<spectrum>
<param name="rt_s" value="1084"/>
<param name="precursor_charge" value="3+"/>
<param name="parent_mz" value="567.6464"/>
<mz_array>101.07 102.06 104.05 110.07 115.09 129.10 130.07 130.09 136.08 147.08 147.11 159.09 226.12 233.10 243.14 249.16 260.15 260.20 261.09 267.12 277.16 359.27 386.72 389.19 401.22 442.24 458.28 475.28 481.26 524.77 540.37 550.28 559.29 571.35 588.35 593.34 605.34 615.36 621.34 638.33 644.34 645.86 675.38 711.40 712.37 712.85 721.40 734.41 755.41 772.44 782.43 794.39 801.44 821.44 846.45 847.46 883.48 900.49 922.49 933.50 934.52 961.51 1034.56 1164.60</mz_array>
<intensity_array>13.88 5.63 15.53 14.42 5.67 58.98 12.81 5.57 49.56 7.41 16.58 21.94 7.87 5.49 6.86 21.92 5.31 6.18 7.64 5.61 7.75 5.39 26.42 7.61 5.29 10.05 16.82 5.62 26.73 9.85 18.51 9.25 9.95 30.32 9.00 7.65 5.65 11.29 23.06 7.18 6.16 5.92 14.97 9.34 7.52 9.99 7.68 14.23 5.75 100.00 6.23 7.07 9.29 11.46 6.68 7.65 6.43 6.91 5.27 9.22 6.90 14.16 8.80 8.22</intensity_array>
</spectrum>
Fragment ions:
- 147.11: y1
- 588.35: y5
- 675.38: y6
- 772.44: y7
- 386.72: y7++
- 900.49: y8
- 721.40: y12++
- 260.15: b2
- 389.19: b3
- 615.36: b5
- 801.44: b6
- 401.22: b6++
- 129.10: y1-H2O
- 130.09: y1-NH3
- 755.41: y7-NH3
- 883.48: y8-NH3
- 442.24: y8-NH3++
- 101.07: immonium Q
- 102.06: immonium E
- 104.05: immonium M
- 159.09: immonium W
Proposed peptides:
1. MKEILWQPSGERVK, confident, 99%
Mods: none
Elemental formula: C76H125N21O21S
Calculated monoisotopic mass: 1699.9080 Da
Precursor mass error: +5.5 ppm
Share of listed intensity explained: 43%
Bonds covered: 8 of 13
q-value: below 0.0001
Source protein: Acetoacetate-CoA ligase/acetate-CoA ligase (DEACI_0118, A0A8S0WDS1)
Residues the ladder does not order: M1-K2, G10-V13
Likely interfering peptide: RSTIYPQMVGHTIAVHDGRK [z=4] - b4 458.28, b5 621.34, y6 711.40, y7 782.43, b7 846.45

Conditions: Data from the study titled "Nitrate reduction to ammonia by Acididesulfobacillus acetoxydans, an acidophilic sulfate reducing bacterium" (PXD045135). Species sampled: Acididesulfobacillus acetoxydans. Experimental condition: strain: DSM 29876; material: cells; medium: anoxic basal medium with glycerol and yeast extract; time: mid-exponential phase; treatment: sulfate as electron acceptor (20 mM sulfate). enzyme=trypsin. Acquired on Orbitrap Exploris 480 with HCD.